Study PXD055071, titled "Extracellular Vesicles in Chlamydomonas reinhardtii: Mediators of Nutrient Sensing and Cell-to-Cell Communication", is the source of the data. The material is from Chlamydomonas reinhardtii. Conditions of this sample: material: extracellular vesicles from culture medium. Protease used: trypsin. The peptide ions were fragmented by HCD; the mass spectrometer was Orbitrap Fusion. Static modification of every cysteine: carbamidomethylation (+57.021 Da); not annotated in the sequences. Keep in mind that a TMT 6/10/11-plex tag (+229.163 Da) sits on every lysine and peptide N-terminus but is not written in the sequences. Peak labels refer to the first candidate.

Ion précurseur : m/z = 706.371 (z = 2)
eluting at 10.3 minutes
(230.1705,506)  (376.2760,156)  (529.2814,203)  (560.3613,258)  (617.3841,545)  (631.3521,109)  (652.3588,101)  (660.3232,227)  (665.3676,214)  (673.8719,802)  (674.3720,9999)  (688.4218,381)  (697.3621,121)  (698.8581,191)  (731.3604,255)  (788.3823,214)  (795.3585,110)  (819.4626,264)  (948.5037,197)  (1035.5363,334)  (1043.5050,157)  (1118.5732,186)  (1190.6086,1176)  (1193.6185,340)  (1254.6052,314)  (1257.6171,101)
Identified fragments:
y_1 +K: 376.2760
y_3 +PS: 560.3613
y_4 +G: 617.3841
y_5 +A: 688.4218
y_6 +M: 819.4626
y_7 +E: 948.5037
y_8 +S: 1035.5363
b_5: 795.3585
b_3-CH4SO: 529.2814
b_4-CH4SO: 660.3232
b_5-CH4SO: 731.3604
b_6-CH4SO: 788.3823
precursor-CH4SO++: 674.3720
precursor-H2O++: 697.3621
whole tag: 230.1705
Proposed sequence: M[+15.9949]SEMAGPSK
Confidence: 90%
PTMs: oxidation on M1 | Molecular formula: C53[13C]8H104N12[15N]2O19S2 | Monoisotopic mass: 1410.7253 Da | Backbone bonds with an ion: 7 of 8 | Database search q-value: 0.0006 | Peptide ends: one end was not made by the enzyme | Stretches of unproven order: P7-S8